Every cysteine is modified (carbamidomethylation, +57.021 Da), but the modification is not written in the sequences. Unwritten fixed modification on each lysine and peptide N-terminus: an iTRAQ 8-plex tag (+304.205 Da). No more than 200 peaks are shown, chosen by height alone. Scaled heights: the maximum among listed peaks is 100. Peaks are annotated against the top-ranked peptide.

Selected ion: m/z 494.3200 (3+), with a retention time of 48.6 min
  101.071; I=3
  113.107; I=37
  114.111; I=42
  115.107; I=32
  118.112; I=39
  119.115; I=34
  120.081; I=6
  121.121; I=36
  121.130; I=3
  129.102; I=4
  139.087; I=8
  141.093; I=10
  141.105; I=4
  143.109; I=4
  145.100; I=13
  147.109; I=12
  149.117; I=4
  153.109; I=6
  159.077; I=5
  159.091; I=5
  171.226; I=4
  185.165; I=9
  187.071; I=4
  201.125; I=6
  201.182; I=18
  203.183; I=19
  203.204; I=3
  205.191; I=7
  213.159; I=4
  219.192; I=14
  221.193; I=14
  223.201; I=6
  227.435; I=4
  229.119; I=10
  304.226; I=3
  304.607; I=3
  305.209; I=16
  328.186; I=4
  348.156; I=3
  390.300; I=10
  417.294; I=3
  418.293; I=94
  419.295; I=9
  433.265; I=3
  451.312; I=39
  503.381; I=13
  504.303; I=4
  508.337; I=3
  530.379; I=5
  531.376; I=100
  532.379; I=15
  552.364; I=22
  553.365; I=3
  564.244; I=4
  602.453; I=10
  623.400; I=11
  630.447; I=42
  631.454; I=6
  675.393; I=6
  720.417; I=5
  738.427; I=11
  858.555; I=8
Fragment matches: 113.107 reporter, 114.111 reporter, 115.107 reporter, 118.112 reporter, 119.115 reporter, 121.121 reporter, 159.077 internal DA-CO, 185.165 internal LV-CO, 187.071 internal DA, 213.159 internal LV, 229.119 internal LD, 305.209 whole tag, 328.186 internal VLD, 390.300 a1, 418.293 b1, 419.295 b1 isotope, 451.312 y1, 503.381 a2, 531.376 b2, 532.379 b2 isotope, 552.364 y2, 553.365 y2 isotope, 602.453 a3, 623.400 y3, 630.447 b3, 631.454 b3 isotope, 720.417 y4-H2O, 738.427 y4, 858.555 b5
Candidates: {"LLVLDATK": "near certain"}
PTMs: only the fixed ones | Chemical formula: C54[13C]14H121N15[15N]2O18 | Monoisotopic mass: 1479.9486 Da | Explained intensity: 76% | Order taken from the database: none

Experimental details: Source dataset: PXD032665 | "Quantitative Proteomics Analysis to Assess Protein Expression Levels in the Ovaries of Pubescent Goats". Sample origin: Capra hircus. Recorded for this sample: strain: Anhui white goat; material: ovary; itraq mix: prepubertal and pubertal ovaries. Peptides were produced with trypsin as the protease. Tandem mass spectra were obtained on Q Exactive HF.